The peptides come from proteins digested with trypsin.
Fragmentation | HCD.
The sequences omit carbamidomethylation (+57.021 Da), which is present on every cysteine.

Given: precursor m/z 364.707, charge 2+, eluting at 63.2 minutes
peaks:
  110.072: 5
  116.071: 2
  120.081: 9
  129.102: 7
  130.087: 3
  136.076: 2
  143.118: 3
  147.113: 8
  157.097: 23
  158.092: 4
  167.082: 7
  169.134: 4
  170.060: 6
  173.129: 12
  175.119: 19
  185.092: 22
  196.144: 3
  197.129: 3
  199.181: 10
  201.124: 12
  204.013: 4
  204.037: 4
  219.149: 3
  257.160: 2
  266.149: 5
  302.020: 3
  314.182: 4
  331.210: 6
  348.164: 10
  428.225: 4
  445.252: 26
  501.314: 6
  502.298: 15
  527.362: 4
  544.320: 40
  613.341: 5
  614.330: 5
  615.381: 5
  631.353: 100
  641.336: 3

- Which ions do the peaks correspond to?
  175.119 y1 +R, 331.210 y3 +GV, 445.252 y4 +N, 544.320 y5 +V, 631.353 y6 +S, 185.092 b2 +PS, 158.092 y1-NH3, 257.160 y2-NH3, 314.182 y3-NH3, 428.225 y4-NH3, 613.341 y6-H2O, 614.330 y6-NH3, 167.082 b2-H2O, 266.149 b3-H2O, 157.097 a2

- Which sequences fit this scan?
  PSVNGVR, 0.99

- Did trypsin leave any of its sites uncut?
  Zero missed sites.

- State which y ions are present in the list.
  y1, y3, y4, y5 and y6.